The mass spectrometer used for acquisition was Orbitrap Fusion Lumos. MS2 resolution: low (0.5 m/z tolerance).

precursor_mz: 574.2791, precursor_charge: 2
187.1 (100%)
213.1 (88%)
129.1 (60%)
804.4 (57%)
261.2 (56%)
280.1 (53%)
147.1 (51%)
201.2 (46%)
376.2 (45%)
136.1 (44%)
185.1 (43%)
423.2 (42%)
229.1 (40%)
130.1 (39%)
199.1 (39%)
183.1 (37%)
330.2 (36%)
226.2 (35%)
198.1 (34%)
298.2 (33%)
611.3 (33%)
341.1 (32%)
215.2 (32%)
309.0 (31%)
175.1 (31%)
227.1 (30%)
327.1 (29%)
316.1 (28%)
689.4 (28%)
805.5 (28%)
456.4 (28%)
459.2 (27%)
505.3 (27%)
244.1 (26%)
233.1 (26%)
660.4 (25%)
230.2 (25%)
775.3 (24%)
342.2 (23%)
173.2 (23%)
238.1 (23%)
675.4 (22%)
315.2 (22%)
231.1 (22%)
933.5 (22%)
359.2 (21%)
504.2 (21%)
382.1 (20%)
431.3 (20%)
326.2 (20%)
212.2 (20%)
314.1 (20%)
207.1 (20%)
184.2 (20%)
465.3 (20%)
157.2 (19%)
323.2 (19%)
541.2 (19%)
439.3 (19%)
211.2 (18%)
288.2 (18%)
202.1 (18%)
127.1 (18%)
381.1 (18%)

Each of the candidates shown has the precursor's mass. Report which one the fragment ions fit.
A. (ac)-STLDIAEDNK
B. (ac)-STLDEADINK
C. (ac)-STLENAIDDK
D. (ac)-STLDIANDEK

A fits best. b and y ions with a match: 10 for A, 7 for B, 6 for C and 8 for D.

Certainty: 99%
Ions assigned:
| m/z | ion |
|---|---|
| 147.1 | y1 |
| 261.2 | y2 |
| 376.2 | y3 |
| 505.3 | y4 |
| 689.4 | y6 |
| 804.4 | y7 |
| 231.1 | b2 |
| 459.2 | b4 |
| 129.1 | y1-H2O |
| 244.1 | y2-NH3 |
| 359.2 | y3-NH3 |
| 213.1 | b2-H2O |
| 326.2 | b3-H2O |
| 316.1 | a3 |
| 431.3 | a4 |
| 805.5 | y7 isotope |